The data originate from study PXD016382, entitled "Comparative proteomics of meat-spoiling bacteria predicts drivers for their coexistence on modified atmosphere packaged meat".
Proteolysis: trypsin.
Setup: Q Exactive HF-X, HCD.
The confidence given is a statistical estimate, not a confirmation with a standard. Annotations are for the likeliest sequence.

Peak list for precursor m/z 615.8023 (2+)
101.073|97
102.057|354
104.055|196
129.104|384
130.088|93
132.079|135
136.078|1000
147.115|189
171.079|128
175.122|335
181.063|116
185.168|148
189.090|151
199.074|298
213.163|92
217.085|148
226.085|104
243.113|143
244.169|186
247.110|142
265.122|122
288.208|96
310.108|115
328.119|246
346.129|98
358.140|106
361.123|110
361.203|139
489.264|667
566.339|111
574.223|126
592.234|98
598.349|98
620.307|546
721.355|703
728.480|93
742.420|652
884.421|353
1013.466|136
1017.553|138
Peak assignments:
ion	m/z
y1	175.122
y2	288.208
y6	742.420
b3	361.123
imm. M	104.055
Sequence: MN[Deamidated]NQPLDELR, probability 0.35; alternatively MNN[Deamidated]QPLDELR, probability 0.05
Localization is not certain.